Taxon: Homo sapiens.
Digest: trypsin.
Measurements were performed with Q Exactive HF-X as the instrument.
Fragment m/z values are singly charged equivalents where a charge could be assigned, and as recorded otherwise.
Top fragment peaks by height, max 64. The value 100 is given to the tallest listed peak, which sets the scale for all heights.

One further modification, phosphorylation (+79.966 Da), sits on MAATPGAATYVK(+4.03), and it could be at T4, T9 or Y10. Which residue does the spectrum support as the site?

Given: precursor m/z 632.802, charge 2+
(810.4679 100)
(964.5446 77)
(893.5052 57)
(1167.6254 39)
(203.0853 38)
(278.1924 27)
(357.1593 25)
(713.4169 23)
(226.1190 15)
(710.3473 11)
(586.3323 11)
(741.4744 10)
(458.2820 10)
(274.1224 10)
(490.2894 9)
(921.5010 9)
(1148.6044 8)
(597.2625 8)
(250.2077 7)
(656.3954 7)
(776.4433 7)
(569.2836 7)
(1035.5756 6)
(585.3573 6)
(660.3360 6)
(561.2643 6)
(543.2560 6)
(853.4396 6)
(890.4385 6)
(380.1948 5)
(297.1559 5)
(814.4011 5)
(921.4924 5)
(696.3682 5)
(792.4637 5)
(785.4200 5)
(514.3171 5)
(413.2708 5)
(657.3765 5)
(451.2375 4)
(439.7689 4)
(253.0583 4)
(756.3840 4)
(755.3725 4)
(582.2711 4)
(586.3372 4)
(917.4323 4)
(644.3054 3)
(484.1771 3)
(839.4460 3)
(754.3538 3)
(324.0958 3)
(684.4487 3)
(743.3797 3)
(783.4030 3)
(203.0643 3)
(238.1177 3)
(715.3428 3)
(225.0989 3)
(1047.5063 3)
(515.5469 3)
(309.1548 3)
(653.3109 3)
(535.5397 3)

y6 at 656.3954, y7 at 713.4169 and y8 at 810.4679 will fit T4 but will not fit T9. A fit to y6 at 656.3954, y7 at 713.4169 and y8 at 810.4679 is obtained with T4 and not with Y10. It sits on T4: MAAT(+79.97)PGAATYVK(+4.03).

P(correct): 0.99
Ions assigned: y2 = 250.21, y3 = 413.27, y4 = 514.32, y5 = 585.36, y6 = 656.40, y7 = 713.42, y8 = 810.47, b2 = 203.09, b3 = 274.12, y8-H2O = 792.46, y9-H3PO4 = 893.51, y10-H3PO4 = 964.54, y11-H3PO4 = 1035.58, b4-H3PO4 = 357.16, b7-H3PO4 = 582.27, b8-H3PO4 = 653.31, b9-H3PO4 = 754.35, b10-H3PO4 = 917.43, int PGA = 226.12, int AT(+79.97) = 253.06, int PGAA = 297.16, int AAT(+79.97) = 324.10, int PGAATY = 561.26